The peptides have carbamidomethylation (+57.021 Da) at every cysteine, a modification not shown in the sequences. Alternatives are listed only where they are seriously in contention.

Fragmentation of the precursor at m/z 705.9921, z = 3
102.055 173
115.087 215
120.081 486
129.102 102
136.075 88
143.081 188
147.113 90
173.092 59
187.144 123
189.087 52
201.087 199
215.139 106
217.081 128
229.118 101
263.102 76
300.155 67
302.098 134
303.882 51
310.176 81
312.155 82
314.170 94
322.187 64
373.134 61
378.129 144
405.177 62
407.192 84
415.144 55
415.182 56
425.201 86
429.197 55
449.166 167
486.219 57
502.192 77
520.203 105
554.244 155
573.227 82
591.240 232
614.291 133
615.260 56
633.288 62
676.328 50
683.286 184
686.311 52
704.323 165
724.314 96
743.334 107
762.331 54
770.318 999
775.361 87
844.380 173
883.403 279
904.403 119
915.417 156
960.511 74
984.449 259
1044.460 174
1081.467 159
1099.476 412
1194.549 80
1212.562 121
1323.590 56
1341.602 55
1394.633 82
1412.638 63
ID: AAFDDAIAELDTLSEES[+27.9949]YK
Posterior probability: 90%
Formula: C92H138N20O37
Calculated monoisotopic mass: 2114.9532 Da
Precursor error: +0.6 ppm
Share of listed intensity explained: 83%
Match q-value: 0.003
Residues the ladder does not order: F3-D4
Peak assignments:
- Imm-E, 102.06
- a2, 115.09
- Imm-F, 120.08
- y1-H2O, 129.10
- Imm-Y, 136.08
- b2, 143.08
- y1, 147.11
- internal AE-CO, 173.09
- internal TL-CO, 187.14
- internal DT-CO, 189.09
- internal AE, 201.09
- internal TL, 215.14
- internal DT, 217.08
- internal LD, 229.12
- internal FD, 263.10
- internal DAI, 300.16
- internal DDA, 302.10
- y2, 310.18
- internal IAE, 314.17
- internal FDD, 378.13
- b4, 405.18
- y3-H2O, 407.19
- internal DDAI, 415.18
- y3, 425.20
- internal AELD, 429.20
- internal AFDD, 449.17
- b5-H2O, 502.19
- b5, 520.20
- y4, 554.24
- b6-H2O, 573.23
- b6, 591.24
- a7, 676.33
- y5, 683.29
- b7-H2O, 686.31
- b7, 704.32
- y6, 770.32
- b8, 775.36
- y7, 883.40
- b9, 904.40
- y8, 984.45
- y9-H2O, 1081.47
- y9, 1099.48
- y10-H2O, 1194.55
- y10, 1212.56
- y11-H2O, 1323.59
- y11, 1341.60
- y12-H2O, 1394.63
- y12, 1412.64

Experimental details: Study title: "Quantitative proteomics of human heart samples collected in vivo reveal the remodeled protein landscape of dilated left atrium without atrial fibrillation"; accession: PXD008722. The biological material was derived from Homo sapiens. Conditions of this sample: material: right atrium biopsy; clinical group: mitral valve regurgitation; fraction: 1. Proteins were subjected to digestion with trypsin. The mass spectrometer used was Q Exactive, with HCD as the fragmentation method.